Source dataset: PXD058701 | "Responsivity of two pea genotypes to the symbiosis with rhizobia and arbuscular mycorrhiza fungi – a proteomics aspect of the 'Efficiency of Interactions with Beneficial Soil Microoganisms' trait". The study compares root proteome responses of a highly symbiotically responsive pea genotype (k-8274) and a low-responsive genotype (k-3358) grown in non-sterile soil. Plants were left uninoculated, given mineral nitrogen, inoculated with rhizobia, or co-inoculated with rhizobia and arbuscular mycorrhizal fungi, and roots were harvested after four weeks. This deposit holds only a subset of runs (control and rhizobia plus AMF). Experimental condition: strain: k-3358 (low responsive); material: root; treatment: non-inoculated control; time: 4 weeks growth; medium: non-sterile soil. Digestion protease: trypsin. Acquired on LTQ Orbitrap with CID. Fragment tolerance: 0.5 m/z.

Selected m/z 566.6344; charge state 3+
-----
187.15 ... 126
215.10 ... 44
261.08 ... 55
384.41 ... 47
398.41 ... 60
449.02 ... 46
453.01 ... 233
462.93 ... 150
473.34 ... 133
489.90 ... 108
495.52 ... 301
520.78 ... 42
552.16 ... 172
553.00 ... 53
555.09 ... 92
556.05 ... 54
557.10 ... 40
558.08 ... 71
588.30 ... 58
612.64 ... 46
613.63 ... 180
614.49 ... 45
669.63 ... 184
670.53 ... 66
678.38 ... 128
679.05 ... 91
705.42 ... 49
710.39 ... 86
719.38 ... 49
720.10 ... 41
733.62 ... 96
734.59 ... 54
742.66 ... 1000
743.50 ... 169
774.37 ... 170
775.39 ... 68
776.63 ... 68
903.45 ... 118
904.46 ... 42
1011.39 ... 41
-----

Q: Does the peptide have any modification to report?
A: No modification to report.

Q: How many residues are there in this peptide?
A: A total of 14 residues.

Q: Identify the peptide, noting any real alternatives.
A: TIKEVSHEWDLVNK
Estimated confidence: 99%
Lower-ranked matches: none found

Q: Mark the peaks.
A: 261.08 y2; 473.34 y4; 588.30 y5; 774.37 y6; 903.45 y7; 520.78 y8++; 678.38 y11++; 742.66 y12++; 495.52 y12+++; 215.10 b2; 398.41 b7++; 462.93 b8++; 719.38 b12++; 776.63 b13++; 710.39 b12-H2O++; 187.15 a2; 613.63 b10++ or y10++; 775.39 y6 isotope; 904.46 y7 isotope

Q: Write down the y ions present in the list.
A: y2, y4, y5, y6, y7, y8, y11 and y12.

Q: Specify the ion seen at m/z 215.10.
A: The peak at m/z 215.10 is b2: the first 2 residues (TI), charge 1+.

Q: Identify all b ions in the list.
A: b2, b7, b8, b12 and b13.